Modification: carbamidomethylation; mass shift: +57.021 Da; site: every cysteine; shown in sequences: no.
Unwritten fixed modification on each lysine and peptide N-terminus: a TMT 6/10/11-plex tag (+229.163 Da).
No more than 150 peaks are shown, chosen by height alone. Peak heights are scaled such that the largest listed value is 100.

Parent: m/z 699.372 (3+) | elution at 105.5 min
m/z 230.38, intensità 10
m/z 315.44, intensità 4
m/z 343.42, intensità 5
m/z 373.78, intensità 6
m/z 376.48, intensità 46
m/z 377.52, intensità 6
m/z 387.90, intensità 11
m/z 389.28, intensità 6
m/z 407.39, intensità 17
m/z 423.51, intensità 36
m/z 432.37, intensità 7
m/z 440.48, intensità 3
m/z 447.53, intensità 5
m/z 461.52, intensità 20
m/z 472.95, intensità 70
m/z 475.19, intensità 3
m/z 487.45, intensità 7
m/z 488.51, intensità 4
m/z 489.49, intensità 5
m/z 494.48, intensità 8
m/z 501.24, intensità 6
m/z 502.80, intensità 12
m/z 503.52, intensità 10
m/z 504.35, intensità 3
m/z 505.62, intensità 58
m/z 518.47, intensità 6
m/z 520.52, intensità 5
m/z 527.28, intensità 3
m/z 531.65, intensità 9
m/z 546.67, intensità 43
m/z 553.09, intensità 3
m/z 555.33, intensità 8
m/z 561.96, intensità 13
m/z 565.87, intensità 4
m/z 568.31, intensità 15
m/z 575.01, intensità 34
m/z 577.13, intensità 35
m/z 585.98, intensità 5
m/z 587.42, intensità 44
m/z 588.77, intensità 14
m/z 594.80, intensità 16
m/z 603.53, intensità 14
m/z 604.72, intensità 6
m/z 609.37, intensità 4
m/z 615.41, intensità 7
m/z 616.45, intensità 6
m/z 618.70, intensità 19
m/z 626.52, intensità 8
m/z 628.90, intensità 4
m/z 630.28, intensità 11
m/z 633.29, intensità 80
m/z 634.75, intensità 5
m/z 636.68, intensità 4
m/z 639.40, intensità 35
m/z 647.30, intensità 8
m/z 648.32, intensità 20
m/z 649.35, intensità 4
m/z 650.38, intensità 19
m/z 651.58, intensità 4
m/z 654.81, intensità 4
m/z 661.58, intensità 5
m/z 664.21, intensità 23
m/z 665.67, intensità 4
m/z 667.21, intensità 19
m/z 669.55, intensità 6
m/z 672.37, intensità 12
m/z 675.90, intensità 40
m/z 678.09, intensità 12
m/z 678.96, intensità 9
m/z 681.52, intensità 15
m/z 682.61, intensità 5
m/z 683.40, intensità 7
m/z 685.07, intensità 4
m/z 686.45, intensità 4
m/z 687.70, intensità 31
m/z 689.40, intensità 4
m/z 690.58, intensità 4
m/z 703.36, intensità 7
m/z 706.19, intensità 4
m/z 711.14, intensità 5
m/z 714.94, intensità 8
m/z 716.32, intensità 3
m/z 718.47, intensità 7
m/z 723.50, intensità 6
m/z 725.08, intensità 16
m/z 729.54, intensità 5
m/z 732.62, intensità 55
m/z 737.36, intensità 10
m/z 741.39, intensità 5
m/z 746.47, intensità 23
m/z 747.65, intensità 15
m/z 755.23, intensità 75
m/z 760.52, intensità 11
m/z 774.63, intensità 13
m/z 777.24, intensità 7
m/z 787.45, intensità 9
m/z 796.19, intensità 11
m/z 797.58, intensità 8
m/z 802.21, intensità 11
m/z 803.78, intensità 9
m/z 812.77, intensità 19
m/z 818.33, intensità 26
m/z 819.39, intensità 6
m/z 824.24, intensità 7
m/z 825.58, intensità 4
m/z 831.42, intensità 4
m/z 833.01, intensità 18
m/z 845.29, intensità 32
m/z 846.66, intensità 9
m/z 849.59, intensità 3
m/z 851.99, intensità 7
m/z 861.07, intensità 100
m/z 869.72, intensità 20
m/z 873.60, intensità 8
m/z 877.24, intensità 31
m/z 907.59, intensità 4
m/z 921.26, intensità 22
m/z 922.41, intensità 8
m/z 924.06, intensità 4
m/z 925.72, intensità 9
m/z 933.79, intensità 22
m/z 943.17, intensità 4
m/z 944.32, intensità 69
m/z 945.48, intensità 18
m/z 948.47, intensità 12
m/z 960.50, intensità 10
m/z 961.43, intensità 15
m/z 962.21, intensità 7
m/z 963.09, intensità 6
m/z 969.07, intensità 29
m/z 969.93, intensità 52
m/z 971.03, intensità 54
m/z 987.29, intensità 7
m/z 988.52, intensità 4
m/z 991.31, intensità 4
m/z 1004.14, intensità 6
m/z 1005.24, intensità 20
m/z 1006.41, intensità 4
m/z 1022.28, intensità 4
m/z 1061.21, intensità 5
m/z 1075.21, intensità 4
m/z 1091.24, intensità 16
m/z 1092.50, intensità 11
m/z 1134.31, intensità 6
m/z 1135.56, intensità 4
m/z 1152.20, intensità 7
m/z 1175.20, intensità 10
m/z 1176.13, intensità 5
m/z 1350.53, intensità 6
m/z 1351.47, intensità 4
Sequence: YD(-18.01)GQVAVFGSDLQEK
Confidence in the match: 85%
Other candidates: none of these (15%)
Modified residues: dehydration on D2
Cleavages seen: 10 of 14
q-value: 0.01
Neutral mass: 2095.094 Da
Ion assignments:
b14^2 861.07
y3 633.29
b7^2 472.95
b7 944.32
b12^2 732.62
y1 376.48
b8^2 546.67
b11^2 675.90
y8^2 577.13
b9^2 575.01
b6 845.29
y4 746.47
b10^2 618.70
b7 iso1 945.48
y6 948.47
b13^2 796.19
y7^2 503.52
y13^2 803.78
b13-18^2 787.45
a4 647.30
y9^2 626.52
b11 1350.53
y1 iso1 377.52
b11 iso1 1351.47

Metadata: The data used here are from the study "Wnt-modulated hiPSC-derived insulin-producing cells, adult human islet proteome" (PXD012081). Sample: Homo sapiens. Sample conditions: run type: fraction series; material: hiPSC-derived pancreatic endocrine cells and adult pancreatic islets (mixed in TMT pool); extract: basic pH reversed-phase peptide fraction. Protein digestion was performed with trypsin. Peptides were fragmented with CID and the spectra were recorded on Orbitrap Fusion. Fragments were measured at unit resolution, so match them within 0.5 m/z.